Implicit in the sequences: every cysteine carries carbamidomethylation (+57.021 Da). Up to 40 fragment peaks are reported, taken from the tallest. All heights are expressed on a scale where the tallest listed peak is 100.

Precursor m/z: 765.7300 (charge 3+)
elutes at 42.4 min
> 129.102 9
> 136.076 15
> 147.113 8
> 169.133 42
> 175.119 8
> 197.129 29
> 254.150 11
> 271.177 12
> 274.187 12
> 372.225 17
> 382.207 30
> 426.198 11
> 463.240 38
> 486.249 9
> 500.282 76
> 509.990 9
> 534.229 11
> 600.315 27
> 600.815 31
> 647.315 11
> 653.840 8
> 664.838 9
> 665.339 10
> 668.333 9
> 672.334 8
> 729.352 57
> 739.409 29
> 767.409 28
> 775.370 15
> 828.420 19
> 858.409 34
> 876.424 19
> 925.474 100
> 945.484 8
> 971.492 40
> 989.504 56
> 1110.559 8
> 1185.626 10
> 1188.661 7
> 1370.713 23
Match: [Gln->pyro-Glu]-QTPSHLGATLPVGQPVGGDPEVR
Estimated confidence: confident, 99%
PTMs: cyclisation to pyroglutamate on the N-terminus | Elemental formula: C100H159N29O33 | Monoisotopic mass: 2294.1655 Da | Matched intensity: 75% | Cleavages seen: 13 of 22 | Taxon: Homo sapiens | Neutral mass: 2294.168 Da | Order taken from the database: Q1-H5, G7-A8, P11-V12, G13-Q14, G18-D19, P20-E21
Annotation: {"169.13": "internal PV-CO", "175.12": "y1", "197.13": "internal PV", "254.15": "internal PVG", "274.19": "y2", "382.21": "internal PVGQ", "426.20": "internal PVGGD", "463.24": "y9++", "486.25": "b10-H2O++", "500.28": "y4", "534.23": "b5", "647.32": "b6", "653.84": "y13++", "672.33": "y6", "729.35": "y7", "775.37": "b8", "828.42": "y8", "858.41": "b9-H2O", "876.42": "b9", "925.47": "y9", "971.49": "b10-H2O", "989.50": "b10", "1110.56": "y11", "1185.63": "b12", "1370.71": "b14"}

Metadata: The sample under study is from Homo sapiens. How were the ions fragmented? By HCD.